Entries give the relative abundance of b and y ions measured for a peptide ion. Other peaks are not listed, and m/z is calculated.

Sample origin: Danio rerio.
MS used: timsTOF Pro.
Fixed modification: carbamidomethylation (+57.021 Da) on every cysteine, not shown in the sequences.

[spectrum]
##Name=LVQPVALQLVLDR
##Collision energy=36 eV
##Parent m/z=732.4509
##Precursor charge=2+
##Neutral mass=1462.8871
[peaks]
1. 213.160,3 = b_2
2. 290.146,4 = y_2
3. 341.218,24 = b_3
4. 403.230,10 = y_3
5. 438.271,2 = b_4
6. 502.298,9 = y_4
7. 537.340,2 = b_5
8. 608.377,2 = b_6
9. 615.382,13 = y_5
10. 721.461,2 = b_7
11. 743.441,21 = y_6
12. 849.519,1 = b_8
13. 856.525,24 = y_7
14. 927.562,27 = y_8
15. 962.603,1 = b_9
16. 1026.631,12 = y_9
17. 1061.672,1 = b_10
18. 1123.683,100 = y_10
19. 1174.756,1 = b_11
20. 1251.742,6 = y_11
21. 1350.810,1 = y_12

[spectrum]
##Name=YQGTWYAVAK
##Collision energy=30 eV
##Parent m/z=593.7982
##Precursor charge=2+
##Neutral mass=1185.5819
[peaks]
1. 218.150,9 = y_2
2. 292.129,59 = b_2
3. 317.218,36 = y_3
4. 349.151,42 = b_3
5. 388.255,100 = y_4
6. 450.198,48 = b_4
7. 551.319,34 = y_5
8. 636.278,10 = b_5
9. 737.398,42 = y_6
10. 838.446,35 = y_7
11. 895.467,42 = y_8
12. 1023.526,25 = y_9

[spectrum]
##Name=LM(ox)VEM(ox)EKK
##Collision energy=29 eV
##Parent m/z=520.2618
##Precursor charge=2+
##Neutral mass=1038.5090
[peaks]
1. 261.127,100 = b_2
2. 275.208,29 = y_2
3. 360.195,39 = b_3
4. 404.250,77 = y_3
5. 489.238,39 = b_4
6. 551.286,48 = y_4
7. 636.273,10 = b_5
8. 680.328,57 = y_5
9. 779.397,85 = y_6
10. 926.432,47 = y_7

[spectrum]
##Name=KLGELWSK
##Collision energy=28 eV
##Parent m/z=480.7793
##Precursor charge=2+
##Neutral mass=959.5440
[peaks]
1. 420.224,84 = y_3
2. 428.250,95 = b_4
3. 533.308,30 = y_4
4. 541.334,15 = b_5
5. 662.351,13 = y_5
6. 719.372,17 = y_6
7. 727.414,100 = b_6
8. 832.456,48 = y_7

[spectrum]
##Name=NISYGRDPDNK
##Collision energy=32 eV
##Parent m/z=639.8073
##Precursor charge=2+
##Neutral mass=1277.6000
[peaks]
1. 228.134,31 = b_2
2. 261.156,28 = y_2
3. 315.166,27 = b_3
4. 376.183,25 = y_3
5. 473.235,83 = y_4
6. 535.251,26 = b_5
7. 588.262,22 = y_5
8. 691.352,19 = b_6
9. 744.363,8 = y_6
10. 801.385,15 = y_7
11. 806.379,89 = b_7
12. 903.432,15 = b_8
13. 964.448,26 = y_8
14. 1018.459,6 = b_9
15. 1051.480,100 = y_9
16. 1132.502,6 = b_10

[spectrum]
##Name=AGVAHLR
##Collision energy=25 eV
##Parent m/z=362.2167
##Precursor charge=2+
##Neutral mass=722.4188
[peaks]
1. 228.134,13 = b_3
2. 288.203,13 = y_2
3. 425.262,59 = y_3
4. 436.230,11 = b_5
5. 496.299,100 = y_4
6. 549.314,12 = b_6
7. 595.367,18 = y_5
8. 652.389,47 = y_6

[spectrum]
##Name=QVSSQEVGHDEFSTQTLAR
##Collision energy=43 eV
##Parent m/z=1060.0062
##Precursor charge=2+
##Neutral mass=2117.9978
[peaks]
1. 460.288,21 = y_4
2. 588.346,48 = y_5
3. 659.299,100 = b_6
4. 689.394,57 = y_6
5. 758.368,21 = b_7
6. 1167.564,55 = y_10

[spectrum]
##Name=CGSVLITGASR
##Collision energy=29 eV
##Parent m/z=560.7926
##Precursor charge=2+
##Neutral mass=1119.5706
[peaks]
1. 218.059,9 = b_2
2. 262.151,12 = y_2
3. 305.091,25 = b_3
4. 333.188,7 = y_3
5. 390.210,35 = y_4
6. 404.160,14 = b_4
7. 491.257,93 = y_5
8. 517.244,13 = b_5
9. 604.341,100 = y_6
10. 630.328,11 = b_6
11. 717.425,66 = y_7
12. 731.376,9 = b_7
13. 816.494,22 = y_8
14. 859.434,5 = b_9
15. 903.526,8 = y_9
16. 960.547,10 = y_10

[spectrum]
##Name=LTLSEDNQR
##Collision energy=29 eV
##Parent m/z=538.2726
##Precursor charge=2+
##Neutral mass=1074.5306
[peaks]
1. 215.139,45 = b_2
2. 303.178,24 = y_2
3. 417.220,17 = y_3
4. 532.247,27 = y_4
5. 659.325,11 = b_6
6. 661.290,73 = y_5
7. 748.322,100 = y_6
8. 861.406,27 = y_7
9. 901.426,11 = b_8
10. 962.454,57 = y_8

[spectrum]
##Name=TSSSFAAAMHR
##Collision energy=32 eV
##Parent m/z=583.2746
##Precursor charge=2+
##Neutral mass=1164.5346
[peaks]
1. 312.178,19 = y_2
2. 363.151,14 = b_4
3. 443.218,53 = y_3
4. 510.219,20 = b_5
5. 514.255,54 = y_4
6. 581.257,4 = b_6
7. 585.293,78 = y_5
8. 652.294,8 = b_7
9. 656.330,100 = y_6
10. 803.398,45 = y_7
11. 890.430,22 = y_8
12. 977.462,31 = y_9
13. 1064.494,11 = y_10

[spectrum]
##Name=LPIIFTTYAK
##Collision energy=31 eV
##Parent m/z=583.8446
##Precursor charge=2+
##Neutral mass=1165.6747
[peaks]
1. 324.228,34 = b_3
2. 381.213,65 = y_3
3. 437.312,23 = b_4
4. 482.261,27 = y_4
5. 583.309,11 = y_5
6. 730.377,89 = y_6
7. 843.461,100 = y_7
8. 949.539,11 = b_8
9. 956.545,29 = y_8
10. 1053.598,11 = y_9

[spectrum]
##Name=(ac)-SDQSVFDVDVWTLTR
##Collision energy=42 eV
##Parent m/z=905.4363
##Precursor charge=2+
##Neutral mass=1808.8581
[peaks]
1. 245.077,25 = b_2
2. 276.167,72 = y_2
3. 373.135,100 = b_3
4. 389.251,15 = y_3
5. 460.167,62 = b_4
6. 490.298,42 = y_4
7. 559.236,29 = b_5
8. 676.378,91 = y_5
9. 706.304,10 = b_6
10. 775.446,22 = y_6
11. 821.331,7 = b_7
12. 890.473,35 = y_7
13. 920.400,23 = b_8
14. 989.541,27 = y_8
15. 1104.568,8 = y_9
16. 1251.637,18 = y_10
17. 1350.705,7 = y_11
18. 1437.737,8 = y_12